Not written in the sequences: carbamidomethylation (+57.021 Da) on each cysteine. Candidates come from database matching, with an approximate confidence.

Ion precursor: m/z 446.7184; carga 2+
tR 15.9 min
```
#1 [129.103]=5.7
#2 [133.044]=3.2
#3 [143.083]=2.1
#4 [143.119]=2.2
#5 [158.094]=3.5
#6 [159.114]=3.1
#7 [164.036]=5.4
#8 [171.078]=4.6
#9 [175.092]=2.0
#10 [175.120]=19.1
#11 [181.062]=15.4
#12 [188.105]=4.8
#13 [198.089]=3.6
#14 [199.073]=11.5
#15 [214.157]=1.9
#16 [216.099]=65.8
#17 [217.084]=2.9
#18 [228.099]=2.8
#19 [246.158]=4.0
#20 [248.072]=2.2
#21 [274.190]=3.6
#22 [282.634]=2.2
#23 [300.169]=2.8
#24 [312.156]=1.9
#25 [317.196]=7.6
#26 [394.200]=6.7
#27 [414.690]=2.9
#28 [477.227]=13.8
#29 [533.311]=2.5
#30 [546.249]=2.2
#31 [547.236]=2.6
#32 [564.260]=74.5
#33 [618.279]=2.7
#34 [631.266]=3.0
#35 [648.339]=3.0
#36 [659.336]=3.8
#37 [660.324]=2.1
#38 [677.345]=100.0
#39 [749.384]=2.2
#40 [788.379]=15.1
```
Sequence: SQLSCAAR
Assignment confidence: 0.99
Mods: only the fixed ones
Molecular formula: C34H61N13O13S
Theoretical neutral mass: 891.4233 Da
Intensity explained: 84%
Cleavages seen: 6 of 7
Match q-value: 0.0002
From protein: Talin-1 isoform X1 (LOC113499982, A0A7E5W6Y1)
Precursor neutral mass: 891.422 Da
Order not fixed by the main ion series: S1-Q2
Ion assignments:
175.12,y_1
246.16,y_2
317.20,y_3
477.23,y_4
564.26,y_5
282.63,y_5++
677.35,y_6
216.10,b_2
158.09,y_1-NH3
300.17,y_3-NH3
546.25,y_5-H2O
547.24,y_5-NH3
659.34,y_6-H2O
660.32,y_6-NH3
788.38,y_7-NH3
394.20,y_7-H2O++
198.09,b_2-H2O
199.07,b_2-NH3
312.16,b_3-NH3
188.11,a_2
143.08,AA internal
248.07,SC internal
133.04,immonium C(cam)

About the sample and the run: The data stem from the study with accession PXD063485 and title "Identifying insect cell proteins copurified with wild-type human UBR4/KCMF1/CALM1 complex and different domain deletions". Taxon: Trichoplusia ni. Sample conditions: strain: High Five cells; material: purified recombinant human UBR4/KCMF1/CALM1 complex with copurified insect proteins; extract: HisTrap affinity and size-exclusion purification. Protease used: trypsin. Instrument and fragmentation method: Orbitrap Exploris 480, HCD.